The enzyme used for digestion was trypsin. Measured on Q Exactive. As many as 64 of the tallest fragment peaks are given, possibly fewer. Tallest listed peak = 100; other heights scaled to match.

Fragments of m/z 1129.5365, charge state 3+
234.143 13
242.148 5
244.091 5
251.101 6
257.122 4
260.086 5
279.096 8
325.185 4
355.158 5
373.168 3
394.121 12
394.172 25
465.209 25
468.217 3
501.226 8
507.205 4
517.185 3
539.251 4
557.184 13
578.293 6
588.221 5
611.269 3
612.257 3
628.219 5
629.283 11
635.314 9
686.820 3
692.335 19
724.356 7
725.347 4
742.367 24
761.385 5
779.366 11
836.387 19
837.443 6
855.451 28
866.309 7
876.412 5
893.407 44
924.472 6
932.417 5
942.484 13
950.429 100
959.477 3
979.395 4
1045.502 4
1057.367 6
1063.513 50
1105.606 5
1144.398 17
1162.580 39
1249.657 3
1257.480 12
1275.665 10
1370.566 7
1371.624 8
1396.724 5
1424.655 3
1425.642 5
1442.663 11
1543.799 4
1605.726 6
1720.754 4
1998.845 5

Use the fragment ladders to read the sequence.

With m/z 1129.5365 and charge 3+, the precursor has a neutral mass of 3385.588 Da.

y series, read from the C-terminus, starting from water plus a proton (19.018):
y2 234.143: +215.125 = a gap that fits K + S (order open)
y3 394.172: +160.029 = C(+57.02)
y4 465.209: +71.037 = A
y5 578.293: +113.084 = L/I
y6 635.314: +57.021 = G
y7 692.335: +57.021 = G
y8 779.366: +87.031 = S
y9 836.387: +57.021 = G
y10 893.407: +57.020 = G
y11 950.429: +57.022 = G
y12 1063.513: +113.084 = L/I
y13 1162.580: +99.067 = V
y14 1275.665: +113.085 = L/I
Step from the final y ion to the whole peptide (MH+): 2110.93 = a gap that this step does not resolve

b ions in order from the N-terminus, measured from a proton (1.007):
b ion 260.086: +259.079 = a gap that this step does not resolve
b ion 373.168: +113.082 = L/I
b ion 501.226: +128.058 = Q
b ion 629.283: +128.057 = Q
b ion 742.367: +113.084 = L/I
b ion 855.451: +113.084 = L/I
b ion 942.484: +87.033 = S
b ion 1371.624: +429.140 = a gap that this step does not resolve
b ion 1442.663: +71.039 = A
b ion 1605.726: +163.063 = Y
b ion 1720.754: +115.028 = D
b ion 1998.845: +278.091 = a gap that fits D + Y, or F + M, or M + M(+15.99) (order open)

From b 1998.845, y 1275.665 and the neutral mass: 113.09 = L/I

The steps fix [259.079]LQQLLS[429.140]AYD[278.091]LLVLGGGSGGLAC(+57.02)[215.125], where a mass stands for residues that they leave open. Each L may be isoleucine.

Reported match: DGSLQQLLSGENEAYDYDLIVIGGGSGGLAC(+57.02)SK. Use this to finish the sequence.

259.079 Da is DGS, whose residues add up to 259.080.
429.140 Da is GENE, whose residues add up to 429.150.
278.091 Da is YD, whose residues add up to 278.090.
215.125 Da is SK, whose residues add up to 215.127.
Whole peptide: calculated 3385.598 Da, measured 3385.588.

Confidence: 0.99
Peak identities: y2 at 234.143 | int(LQ) at 242.148 | int(EN) at 244.091 | int(YD-28) at 251.101 | int(QQ) at 257.122 | b3 at 260.086 | int(YD) at 279.096 | b4-18 at 355.158 | b4 at 373.168 | int(DYD) at 394.121 | y3 at 394.172 | y4 at 465.209 | b5 at 501.226 | int(DYDL) at 507.205 | int(YDYD) at 557.184 | y5 at 578.293 | b6-18 at 611.269 | b6-17 at 612.257 | b6 at 629.283 | y6 at 635.314 | y7 at 692.335 | b7-18 at 724.356 | b7-17 at 725.347 | b7 at 742.367 | y8 at 779.366 | y9 at 836.387 | b8-18 at 837.443 | b8 at 855.451 | y10 at 893.407 | b9-18 at 924.472 | y11-18 at 932.417 | b9 at 942.484 | y11 at 950.429 | y12-18 at 1045.502 | y12 at 1063.513 | y13 at 1162.580 | y14 at 1275.665 | b13 at 1371.624 | b14-18 at 1424.655 | b14-17 at 1425.642 | b14 at 1442.663 | b15 at 1605.726 | b16 at 1720.754 | b18 at 1998.845